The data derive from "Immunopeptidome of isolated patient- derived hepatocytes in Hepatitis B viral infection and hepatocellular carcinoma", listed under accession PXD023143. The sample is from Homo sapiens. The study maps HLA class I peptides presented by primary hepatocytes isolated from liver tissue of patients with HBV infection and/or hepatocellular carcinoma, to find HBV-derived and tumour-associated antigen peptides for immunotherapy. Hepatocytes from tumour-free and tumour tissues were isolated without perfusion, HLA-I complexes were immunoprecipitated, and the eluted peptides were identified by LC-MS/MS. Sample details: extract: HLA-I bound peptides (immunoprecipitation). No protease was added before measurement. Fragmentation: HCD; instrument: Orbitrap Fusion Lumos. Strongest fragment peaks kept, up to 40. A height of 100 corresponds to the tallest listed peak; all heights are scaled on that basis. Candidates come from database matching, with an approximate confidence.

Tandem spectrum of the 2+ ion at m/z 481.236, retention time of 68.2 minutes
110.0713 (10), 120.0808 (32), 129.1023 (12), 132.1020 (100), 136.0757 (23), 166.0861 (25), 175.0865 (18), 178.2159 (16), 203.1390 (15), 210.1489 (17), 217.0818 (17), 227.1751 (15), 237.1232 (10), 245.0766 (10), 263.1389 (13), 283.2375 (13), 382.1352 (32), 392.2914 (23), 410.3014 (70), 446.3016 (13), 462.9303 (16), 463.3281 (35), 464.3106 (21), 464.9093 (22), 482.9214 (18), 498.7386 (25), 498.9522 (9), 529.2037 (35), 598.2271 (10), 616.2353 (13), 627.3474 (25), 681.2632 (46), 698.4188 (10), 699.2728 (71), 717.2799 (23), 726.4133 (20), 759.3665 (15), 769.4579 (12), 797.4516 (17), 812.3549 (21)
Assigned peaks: 110.07 -> imm. H; 120.08 -> imm. F; 132.10 -> y1; 217.08 -> a2; 227.18 -> y2-H2O; 245.08 -> b2; 382.14 -> b3; 529.20 -> b4; 598.23 -> b5-H2O; 616.24 -> b5; 699.27 -> b6-H2O; 717.28 -> b6; 812.35 -> b7-H2O
Suggested sequence: DEHFSTLL (prob. 99%)
Monoisotopic mass: 960.4553 Da; Intensity explained: 41%; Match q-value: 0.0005; From protein: Protein cholesin (CHLSN, Q9BRJ6); Protein positions: 138-145; Organism: Homo sapiens; Precursor neutral mass: 960.457 Da; Order not shown by the fragments: D1-E2